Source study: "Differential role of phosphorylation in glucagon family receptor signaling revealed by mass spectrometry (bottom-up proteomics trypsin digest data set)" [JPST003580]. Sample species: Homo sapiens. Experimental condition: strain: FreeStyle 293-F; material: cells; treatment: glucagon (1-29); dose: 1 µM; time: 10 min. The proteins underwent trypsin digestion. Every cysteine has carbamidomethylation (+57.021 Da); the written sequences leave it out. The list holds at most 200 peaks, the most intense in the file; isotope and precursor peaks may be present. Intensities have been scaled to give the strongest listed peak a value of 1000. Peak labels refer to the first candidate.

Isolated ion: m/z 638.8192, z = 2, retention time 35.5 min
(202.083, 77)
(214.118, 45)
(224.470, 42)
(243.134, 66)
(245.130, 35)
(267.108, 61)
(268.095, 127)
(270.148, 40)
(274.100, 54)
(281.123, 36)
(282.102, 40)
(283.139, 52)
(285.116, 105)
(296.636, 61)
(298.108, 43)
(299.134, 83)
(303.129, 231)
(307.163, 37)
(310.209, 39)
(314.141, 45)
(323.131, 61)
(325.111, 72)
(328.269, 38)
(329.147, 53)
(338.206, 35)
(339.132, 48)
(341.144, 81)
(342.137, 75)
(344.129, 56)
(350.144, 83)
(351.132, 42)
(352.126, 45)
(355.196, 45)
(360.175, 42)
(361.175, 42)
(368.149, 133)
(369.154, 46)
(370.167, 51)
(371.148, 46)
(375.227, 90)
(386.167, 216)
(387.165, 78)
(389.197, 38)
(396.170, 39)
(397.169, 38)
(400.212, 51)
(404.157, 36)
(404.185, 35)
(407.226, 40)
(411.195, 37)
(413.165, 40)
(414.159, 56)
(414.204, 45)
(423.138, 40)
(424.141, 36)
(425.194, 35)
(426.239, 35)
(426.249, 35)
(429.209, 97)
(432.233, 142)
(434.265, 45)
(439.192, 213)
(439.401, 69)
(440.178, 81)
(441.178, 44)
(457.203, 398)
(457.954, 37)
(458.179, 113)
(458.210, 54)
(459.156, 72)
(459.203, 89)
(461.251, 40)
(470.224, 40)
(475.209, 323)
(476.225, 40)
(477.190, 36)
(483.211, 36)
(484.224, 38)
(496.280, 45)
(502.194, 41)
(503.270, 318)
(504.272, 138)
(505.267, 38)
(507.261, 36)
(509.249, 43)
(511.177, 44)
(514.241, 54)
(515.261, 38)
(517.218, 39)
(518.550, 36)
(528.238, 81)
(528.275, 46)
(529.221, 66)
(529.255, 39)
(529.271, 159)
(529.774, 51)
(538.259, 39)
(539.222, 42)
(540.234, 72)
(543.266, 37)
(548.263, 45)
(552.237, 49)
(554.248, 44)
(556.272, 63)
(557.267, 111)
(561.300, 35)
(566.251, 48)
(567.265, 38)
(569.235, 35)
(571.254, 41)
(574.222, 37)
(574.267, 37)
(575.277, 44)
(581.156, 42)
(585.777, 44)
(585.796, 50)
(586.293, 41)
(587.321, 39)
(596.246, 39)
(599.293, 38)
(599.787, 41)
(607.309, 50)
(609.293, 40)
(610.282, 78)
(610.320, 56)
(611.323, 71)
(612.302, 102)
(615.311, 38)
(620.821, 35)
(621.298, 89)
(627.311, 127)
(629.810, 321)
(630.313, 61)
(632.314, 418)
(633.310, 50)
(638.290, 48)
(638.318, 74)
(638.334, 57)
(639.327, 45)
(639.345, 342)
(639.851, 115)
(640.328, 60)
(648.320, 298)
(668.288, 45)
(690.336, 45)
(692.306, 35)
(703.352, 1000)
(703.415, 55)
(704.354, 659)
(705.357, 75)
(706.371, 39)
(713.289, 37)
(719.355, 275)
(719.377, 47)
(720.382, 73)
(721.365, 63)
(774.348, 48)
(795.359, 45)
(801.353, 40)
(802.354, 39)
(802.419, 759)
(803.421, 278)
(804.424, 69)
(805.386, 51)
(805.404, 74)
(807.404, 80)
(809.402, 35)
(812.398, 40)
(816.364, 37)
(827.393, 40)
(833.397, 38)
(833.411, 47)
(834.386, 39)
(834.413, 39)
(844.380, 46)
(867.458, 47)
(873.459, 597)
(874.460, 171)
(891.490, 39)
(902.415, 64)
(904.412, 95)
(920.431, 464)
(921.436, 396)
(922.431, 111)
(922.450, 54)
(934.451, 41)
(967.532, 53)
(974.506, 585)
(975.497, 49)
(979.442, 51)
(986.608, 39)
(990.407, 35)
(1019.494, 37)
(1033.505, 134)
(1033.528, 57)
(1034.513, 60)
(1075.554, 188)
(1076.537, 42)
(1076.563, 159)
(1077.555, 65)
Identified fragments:
y3+	432.233
y4+	503.270
y5+	632.314
y6+	703.352
y7+	802.419
y8+	873.459
y9+	974.506
y10+	1075.554
b2+	202.083
b3+	303.129
b5+	475.209
y10-H2O++	529.271
b3-H2O+	285.116
b4-H2O+	386.167
b5-H2O+	457.203
b6-H2O+	556.272
b7-H2O+	627.311
b9-H2O+	827.393
precursor-H2O++	629.810
internal EAW-H2O	369.154
internal EAW	387.165
b5-H2O+ isotope	458.210
y4+ isotope	504.272
y10-H2O++ isotope	529.774
precursor-H2O++ isotope	630.313
y6+ isotope	704.354
y6+ 2nd isotope	705.357
y7+ isotope	803.421
y7+ 2nd isotope	804.424
y8+ isotope	874.460
y10+ isotope	1076.563
Proposed sequence: SNTTAVAEAWAR, probability 0.99
Formula: C54H85N17O19
Monoisotopic mass: 1275.6208 Da
Precursor error: +2.4 ppm
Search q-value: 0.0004
From protein: Tubulin alpha-1C chain (TUBA1C, Q9BQE3)
Species: Homo sapiens
Measured neutral mass: 1275.624 Da